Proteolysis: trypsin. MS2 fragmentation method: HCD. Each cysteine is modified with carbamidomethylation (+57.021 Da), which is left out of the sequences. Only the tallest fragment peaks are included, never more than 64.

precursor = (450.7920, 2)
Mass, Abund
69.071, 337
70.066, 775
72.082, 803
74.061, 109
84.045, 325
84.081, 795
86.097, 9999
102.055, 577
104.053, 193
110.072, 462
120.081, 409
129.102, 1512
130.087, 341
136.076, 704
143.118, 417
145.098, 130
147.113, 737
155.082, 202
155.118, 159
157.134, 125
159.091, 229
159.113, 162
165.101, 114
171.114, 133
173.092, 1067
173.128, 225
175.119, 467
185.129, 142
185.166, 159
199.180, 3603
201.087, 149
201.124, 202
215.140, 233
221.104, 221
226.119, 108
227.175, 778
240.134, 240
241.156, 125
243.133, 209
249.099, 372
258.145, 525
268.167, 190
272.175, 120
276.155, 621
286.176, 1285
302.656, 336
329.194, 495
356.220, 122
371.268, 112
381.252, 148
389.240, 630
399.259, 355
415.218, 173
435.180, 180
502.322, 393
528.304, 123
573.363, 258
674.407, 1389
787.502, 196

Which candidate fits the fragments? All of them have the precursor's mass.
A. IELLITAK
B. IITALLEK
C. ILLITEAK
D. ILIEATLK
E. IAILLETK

B fits best. b and y ions matched: 4 for A, 8 for B, 4 for C, 4 for D and 3 for E.

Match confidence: confident, 99%
Fragment matches: 74.061 is Imm-T | 84.045 is Imm-E-H2O | 84.081 is Imm-K-NH3 | 86.097 is Imm-L/I | 102.055 is Imm-E | 129.102 is y1-H2O+ | 130.087 is y1-NH3+ | 145.098 is int TA-CO | 147.113 is y1+ | 155.082 is int TA-H2O | 157.134 is int AL-CO | 173.092 is int TA | 185.129 is int AL | 199.180 is a2+ | 215.140 is int IT | 227.175 is b2+ | 243.133 is int LE | 258.145 is y2-H2O+ | 268.167 is int ITA-H2O | 276.155 is y2+ | 286.176 is int ITA | 329.194 is y6-NH3++ | 356.220 is int LLE | 371.268 is a4+ | 381.252 is b4-H2O+ | 389.240 is y3+ | 399.259 is b4+ | 502.322 is y4+ | 573.363 is y5+ | 674.407 is y6+